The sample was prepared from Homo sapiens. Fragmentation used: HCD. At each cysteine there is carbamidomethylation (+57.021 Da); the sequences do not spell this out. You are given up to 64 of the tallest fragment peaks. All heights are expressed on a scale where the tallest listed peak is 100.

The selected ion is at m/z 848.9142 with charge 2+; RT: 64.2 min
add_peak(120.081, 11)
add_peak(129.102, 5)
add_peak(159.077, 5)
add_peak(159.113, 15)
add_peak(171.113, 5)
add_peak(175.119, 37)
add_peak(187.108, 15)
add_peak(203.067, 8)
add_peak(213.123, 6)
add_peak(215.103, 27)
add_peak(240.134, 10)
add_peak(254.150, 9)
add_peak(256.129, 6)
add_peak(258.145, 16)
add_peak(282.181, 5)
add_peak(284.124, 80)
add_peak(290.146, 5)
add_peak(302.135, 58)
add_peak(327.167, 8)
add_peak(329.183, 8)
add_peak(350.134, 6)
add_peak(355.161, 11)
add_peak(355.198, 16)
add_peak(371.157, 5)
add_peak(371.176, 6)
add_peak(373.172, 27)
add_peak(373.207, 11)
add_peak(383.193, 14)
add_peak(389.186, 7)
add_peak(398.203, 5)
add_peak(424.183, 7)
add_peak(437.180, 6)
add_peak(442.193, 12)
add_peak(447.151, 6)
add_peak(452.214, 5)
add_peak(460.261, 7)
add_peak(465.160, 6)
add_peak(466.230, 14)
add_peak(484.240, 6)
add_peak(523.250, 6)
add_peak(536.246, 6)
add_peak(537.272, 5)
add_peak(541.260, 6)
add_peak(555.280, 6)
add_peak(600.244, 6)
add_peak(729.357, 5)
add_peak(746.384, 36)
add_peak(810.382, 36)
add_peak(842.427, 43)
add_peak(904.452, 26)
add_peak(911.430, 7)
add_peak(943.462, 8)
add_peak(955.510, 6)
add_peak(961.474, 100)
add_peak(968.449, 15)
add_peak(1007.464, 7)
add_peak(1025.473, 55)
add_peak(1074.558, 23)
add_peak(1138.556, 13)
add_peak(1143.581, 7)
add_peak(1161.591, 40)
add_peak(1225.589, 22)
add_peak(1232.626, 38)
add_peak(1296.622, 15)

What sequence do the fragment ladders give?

For the precursor at m/z 848.9142 in charge state 2+, the neutral mass is 1695.814 Da.

y series, reading in from the C-terminus, initial value water plus a proton (19.018):
y1 175.119: +156.101 = R
y2 290.146: +115.027 = D
y3 437.180: +147.034 = M(+15.99)
y4 600.244: +163.064 = Y
y6 810.382: +210.138 = a gap that could be L/I + P
y7 911.430: +101.048 = T
y8 968.449: +57.019 = G
y9 1025.473: +57.024 = G
y10 1138.556: +113.083 = L/I
y11 1225.589: +87.033 = S
y12 1296.622: +71.033 = A
Whole peptide (MH+) minus the last y ion: 400.20 = an unassigned stretch

With a proton (1.007) as the starting point, the b ladder from the N-terminus reads:
b2 215.103: +214.096 = a gap that could be D + V
b3 302.135: +87.032 = S

Between the cleavages of b 302.135 and y 1296.622, by the precursor mass: 99.07 = V

What the steps support is [gap 214.096]SVASLGGT[gap 210.138]YM(ox)DR; they leave the rest open. L = Leu or Ile.

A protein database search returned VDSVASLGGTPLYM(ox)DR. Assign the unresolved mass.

214.096 = VD (calculated 214.095)
210.138 = PL (calculated 210.137)
Peptide mass: 1695.814 Da (calculated).

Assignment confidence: very high, 99%
Peak identities:
ion	m/z
y9-CH4SO	961.47
b3-H2O	284.12
b3	302.14
y9	1025.47
y11-CH4SO	1161.59
y12-CH4SO	1232.63
y1	175.12
y6-CH4SO	746.38
y6	810.38
int. DSVA	373.17
b2	215.10
y8-CH4SO	904.45
y10-CH4SO	1074.56
y11	1225.59
int. SVA	258.15
a2	187.11
y8	968.45
y12	1296.62
b4-H2O	383.19
y10	1138.56
int. SVA-H2O	240.13
int. DS	203.07
int. ASLG	329.18
y9-H2O	1007.46
y7	911.43
b6-H2O	541.26
y3	437.18
int. GTP	256.13
y4	600.24
y4-CH4SO	536.25
y2	290.15
int. VA	171.11
int. AS	159.08